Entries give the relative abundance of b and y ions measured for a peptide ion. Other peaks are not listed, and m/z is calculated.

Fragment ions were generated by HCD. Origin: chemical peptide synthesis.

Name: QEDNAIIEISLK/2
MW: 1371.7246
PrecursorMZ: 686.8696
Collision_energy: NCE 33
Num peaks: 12
147.11 100 y1
258.11 26 b2
260.20 29 y2
347.23 79 y3
460.31 39 y4
589.36 55 y5
702.44 89 y6
815.52 49 y7
886.56 37 y8
1000.60 14 y9
1115.63 30 y10
1244.67 11 y11

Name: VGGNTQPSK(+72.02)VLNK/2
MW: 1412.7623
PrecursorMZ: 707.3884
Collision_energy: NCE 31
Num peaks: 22
147.11 44 y1
157.10 13 b2
214.12 5 b3
261.16 20 y2
328.16 13 b4
374.24 14 y3
429.21 15 b5
473.31 12 y4
520.77 1 b10^2+
557.27 6 b6
657.85 1 y12^2+
673.42 3 y5
760.46 11 y6
857.51 100 y7
941.47 1 b9
985.57 8 y8
1040.54 1 b10
1086.62 8 y9
1200.66 2 y10
1257.68 2 y11
1267.66 1 b12
1314.70 2 y12

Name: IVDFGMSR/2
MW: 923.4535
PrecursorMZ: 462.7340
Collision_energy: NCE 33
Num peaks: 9
175.12 11 y1
213.16 12 b2
262.15 3 y2
328.19 6 b3
393.19 3 y3
450.21 17 y4
597.28 63 y5
712.31 100 y6
811.38 26 y7

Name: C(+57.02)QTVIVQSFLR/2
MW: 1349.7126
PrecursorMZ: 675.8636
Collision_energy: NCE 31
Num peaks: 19
175.12 34 y1
288.20 11 y2
289.10 79 b2
375.22 3 y6^2+
390.14 35 b3
431.76 1 y7^2+
435.27 5 y3
489.21 12 b4
522.30 24 y4
602.30 2 b5
650.36 40 y5
701.37 2 b6
749.43 89 y6
829.42 1 b7
862.51 97 y7
961.58 54 y8
1062.63 100 y9
1063.52 1 b9
1190.69 1 y10

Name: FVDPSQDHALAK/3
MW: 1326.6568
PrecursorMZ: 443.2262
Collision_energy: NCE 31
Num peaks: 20
147.11 36 y1
166.12 1 y3^2+
218.15 7 y2
247.14 15 b2
270.17 3 y5^2+
331.23 1 y3
362.17 2 b3
391.71 1 y7^2+
402.27 6 y4
435.23 100 y8^2+
463.70 1 b8^2+
483.75 29 y9^2+
539.33 8 y5
541.27 10 y10^2+
591.28 1 b11^2+
654.36 5 y6
782.42 3 y7
869.45 15 y8
966.50 1 y9
1081.53 1 y10

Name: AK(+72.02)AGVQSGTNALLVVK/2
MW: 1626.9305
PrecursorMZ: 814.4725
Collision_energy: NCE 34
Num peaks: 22
147.11 26 y1
246.18 22 y2
272.16 100 b2
343.20 45 b3
345.25 17 y3
400.22 26 b4
458.33 26 y4
499.29 19 b5
529.27 10 b11^2+
571.42 8 y5
627.35 5 b6
642.45 7 y6
756.50 7 y7
857.55 4 y8
914.57 27 y9
1001.60 53 y10
1057.53 83 b11
1129.66 47 y11
1170.61 12 b12
1228.73 7 y12
1285.75 35 y13
1356.78 38 y14

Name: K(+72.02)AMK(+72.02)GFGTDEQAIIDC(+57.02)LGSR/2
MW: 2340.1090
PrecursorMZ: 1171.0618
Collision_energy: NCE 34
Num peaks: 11
175.12 20 y1
262.15 6 y2
272.16 70 b2
319.17 23 y3
403.20 100 b3
432.26 14 y4
603.32 9 b4
660.34 7 b5
807.41 5 b6
1534.72 17 y14
1738.81 21 y16

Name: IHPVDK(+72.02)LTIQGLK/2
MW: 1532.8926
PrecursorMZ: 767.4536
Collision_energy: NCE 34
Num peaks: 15
147.11 16 y1
251.15 88 b2
260.20 3 y2
317.22 6 y3
445.28 10 y4
558.36 7 y5
642.38 16 y11^2+
659.41 13 y6
710.91 8 y12^2+
772.49 8 y7
875.50 2 b7
972.61 11 y8
1087.64 18 y9
1186.70 8 y10
1283.76 100 y11